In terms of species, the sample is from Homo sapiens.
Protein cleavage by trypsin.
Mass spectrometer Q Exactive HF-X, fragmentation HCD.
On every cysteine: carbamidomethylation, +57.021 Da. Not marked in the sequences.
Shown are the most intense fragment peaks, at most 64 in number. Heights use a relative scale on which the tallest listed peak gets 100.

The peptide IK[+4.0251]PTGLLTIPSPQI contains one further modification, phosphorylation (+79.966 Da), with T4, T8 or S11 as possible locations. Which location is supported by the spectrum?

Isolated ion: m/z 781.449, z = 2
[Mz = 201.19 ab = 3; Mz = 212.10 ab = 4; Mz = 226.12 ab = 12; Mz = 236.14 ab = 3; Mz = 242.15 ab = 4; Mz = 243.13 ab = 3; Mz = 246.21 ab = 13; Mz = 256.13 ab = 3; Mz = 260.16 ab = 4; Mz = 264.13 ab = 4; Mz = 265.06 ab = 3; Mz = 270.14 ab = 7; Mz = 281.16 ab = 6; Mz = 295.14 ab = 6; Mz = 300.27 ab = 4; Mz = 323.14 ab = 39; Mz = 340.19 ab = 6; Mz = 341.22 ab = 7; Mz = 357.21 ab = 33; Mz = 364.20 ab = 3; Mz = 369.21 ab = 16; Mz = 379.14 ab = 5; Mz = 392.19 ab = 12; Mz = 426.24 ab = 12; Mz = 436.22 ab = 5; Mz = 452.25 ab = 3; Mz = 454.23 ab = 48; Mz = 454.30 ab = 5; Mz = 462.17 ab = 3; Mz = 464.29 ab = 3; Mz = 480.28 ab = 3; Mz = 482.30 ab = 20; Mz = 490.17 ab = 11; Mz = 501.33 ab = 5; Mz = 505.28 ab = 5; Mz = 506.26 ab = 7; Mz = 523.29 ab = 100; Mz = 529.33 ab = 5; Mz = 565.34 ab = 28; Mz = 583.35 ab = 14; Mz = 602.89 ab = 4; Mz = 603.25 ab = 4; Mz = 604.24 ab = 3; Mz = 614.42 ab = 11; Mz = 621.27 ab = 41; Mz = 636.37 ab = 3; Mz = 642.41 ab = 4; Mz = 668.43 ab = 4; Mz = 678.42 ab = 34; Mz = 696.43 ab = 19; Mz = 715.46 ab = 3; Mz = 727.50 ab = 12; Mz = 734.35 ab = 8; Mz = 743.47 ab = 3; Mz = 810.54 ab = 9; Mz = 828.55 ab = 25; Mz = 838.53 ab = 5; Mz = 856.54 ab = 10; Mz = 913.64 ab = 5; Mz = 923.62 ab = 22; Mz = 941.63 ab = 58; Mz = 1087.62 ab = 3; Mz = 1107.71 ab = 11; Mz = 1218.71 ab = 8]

S11, not T8, is consistent with y5 at 621.27, b8 at 828.55 and b9 at 941.63. S11 accounts for y5 at 621.27, b8 at 828.55 and b9 at 941.63, which T4 cannot do. The location is S11: IK[+4.0251]PTGLLTIPS[+79.9663]PQI.

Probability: 0.99
Identified fragments:
523.29 y5-H3PO4
941.63 b9
621.27 y5
357.21 y3
828.55 b8
923.62 b9-H2O
482.30 internal-PTGLL
369.21 internal-PTGL
583.35 internal-PTGLLT
246.21 b2
226.12 internal-PQ
426.24 y4-H3PO4
727.50 b7
490.17 internal-PS[+79.9663]PQ
1107.71 b11-H3PO4
614.42 b6
810.54 b8-H2O
734.35 y6
1218.71 y12-H3PO4
340.19 y3-NH3
501.33 b5
913.64 a9
242.15 y2-H2O
260.16 y2
602.89 b12-H3PO4²⁺
603.25 y5-H2O
636.37 y6-H3PO4
265.06 internal-PS[+79.9663]
256.13 internal-PTG
243.13 y2-NH3
604.24 y5-NH3